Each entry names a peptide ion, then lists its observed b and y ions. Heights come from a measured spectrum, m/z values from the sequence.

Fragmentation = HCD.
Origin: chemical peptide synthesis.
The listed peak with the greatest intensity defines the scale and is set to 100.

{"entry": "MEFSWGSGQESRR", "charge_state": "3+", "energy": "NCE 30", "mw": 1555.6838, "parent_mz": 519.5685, "mz": [175.119, 261.090, 331.220, 366.691, 408.159, 410.207, 418.252, 438.718, 495.191, 531.757, 547.295, 575.273, 648.808, 713.329, 732.375, 876.428], "rel": [4, 20, 1, 1, 2, 2, 2, 14, 1, 18, 1, 37, 100, 42, 1, 1], "assignment": ["y1", "b2", "y2", "y6++", "b3", "y7++", "y3", "y8++", "b4", "y9++", "y4", "y10++", "y11++", "y12++", "y6", "y8"]}

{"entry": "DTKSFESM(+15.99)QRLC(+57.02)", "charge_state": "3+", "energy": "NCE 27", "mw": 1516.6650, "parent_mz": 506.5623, "mz": [179.048, 217.082, 288.650, 290.142, 292.133, 345.177, 354.664, 362.167, 398.180, 405.683, 432.209, 448.234, 543.739, 576.292, 579.277, 613.777, 651.302, 670.319, 701.826, 708.320, 723.328, 795.352, 810.360, 939.402], "rel": [72, 14, 2, 1, 18, 4, 7, 19, 4, 24, 10, 34, 1, 100, 17, 26, 27, 19, 3, 29, 22, 10, 22, 2], "assignment": ["y1", "b2", "y4++", "b5++", "y2", "b3", "b6++", "y5++", "b7++", "y6++", "b4", "y3", "y8++", "y4", "b5", "b10++", "y10++", "b11++", "y11++", "b6", "y5", "b7", "y6", "y7"]}

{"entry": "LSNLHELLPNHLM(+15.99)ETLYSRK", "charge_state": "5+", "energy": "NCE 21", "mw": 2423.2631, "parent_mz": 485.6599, "mz": [147.113, 201.123, 277.158, 347.680, 384.224, 390.246, 461.258, 502.257, 522.263, 539.952, 553.309, 577.647, 578.805, 586.966, 666.347, 694.352, 752.882, 807.436, 829.422, 879.946], "rel": [1, 4, 3, 1, 1, 3, 2, 8, 2, 1, 10, 2, 100, 2, 4, 2, 6, 1, 1, 1], "assignment": ["y1", "b2", "y4++", "b6++", "y6++", "y3", "b12+++", "y12+++", "y8++", "y13+++", "y4", "y14+++", "y9++", "b15+++", "y16+++", "b6", "y12++", "b7", "b14++", "b15++"]}

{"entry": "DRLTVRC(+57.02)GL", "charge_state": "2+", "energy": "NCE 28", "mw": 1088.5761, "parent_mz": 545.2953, "mz": [132.102, 189.123, 272.135, 349.154, 371.222, 385.219, 451.237, 479.748, 486.267, 487.782, 505.255, 585.336, 604.324, 705.371, 741.437, 818.455, 901.467], "rel": [2, 3, 4, 4, 5, 1, 4, 4, 1, 100, 4, 4, 3, 7, 1, 10, 1], "assignment": ["y1", "y2", "b2", "y3", "b6++", "b3", "b7++", "b8++", "b4", "y8++", "y4", "b5", "y5", "y6", "b6", "y7", "b7"]}

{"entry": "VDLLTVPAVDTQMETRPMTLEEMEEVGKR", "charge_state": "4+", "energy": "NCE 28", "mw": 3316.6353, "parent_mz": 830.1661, "mz": [175.119, 215.103, 328.187, 360.235, 441.271, 459.304, 542.318, 588.346, 641.387, 717.389, 765.697, 837.063, 848.429, 852.924, 860.742, 885.459, 893.093, 903.448, 926.115, 967.969, 977.472, 997.493, 1033.489, 1097.519, 1148.042, 1205.556, 1219.599, 1255.090, 1290.609, 1339.135], "rel": [14, 14, 34, 4, 5, 3, 5, 3, 3, 8, 2, 6, 4, 8, 3, 3, 100, 13, 7, 11, 6, 4, 17, 16, 21, 28, 3, 23, 16, 21], "assignment": ["y1", "b2", "b3", "y3", "b4", "y4", "b5", "y5", "b6", "y6", "y19+++", "y21+++", "y7", "y14++", "y22+++", "b16++", "y23+++", "y15++", "y24+++", "y16++", "y8", "y26+++", "y17++", "y18++", "y19++", "y20++", "y10", "y21++", "y22++", "y23++"]}

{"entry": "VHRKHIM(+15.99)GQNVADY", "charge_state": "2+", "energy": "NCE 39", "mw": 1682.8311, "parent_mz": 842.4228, "mz": [182.081, 237.135, 297.108, 368.145, 393.236, 459.758, 488.269, 521.331, 552.298, 609.320, 658.390, 658.854, 694.372, 751.886, 771.474, 918.509, 975.531, 1103.589], "rel": [21, 62, 19, 4, 39, 10, 7, 54, 18, 100, 59, 26, 11, 13, 55, 15, 4, 5], "assignment": ["y1", "b2", "y2", "y3", "b3", "b7++", "b8++", "b4", "b9++", "b10++", "b5", "b11++", "b12++", "b13++", "b6", "b7", "b8", "b9"]}

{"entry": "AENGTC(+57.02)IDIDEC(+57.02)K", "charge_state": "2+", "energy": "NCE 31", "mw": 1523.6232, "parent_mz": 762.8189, "mz": [147.113, 201.087, 307.143, 315.130, 372.151, 436.186, 473.199, 551.213, 664.297, 779.324, 892.408, 1052.439, 1153.486, 1210.508, 1324.551], "rel": [35, 45, 55, 10, 11, 37, 15, 80, 50, 100, 59, 69, 24, 49, 15], "assignment": ["y1", "b2", "y2", "b3", "b4", "y3", "b5", "y4", "y5", "y6", "y7", "y8", "y9", "y10", "y11"]}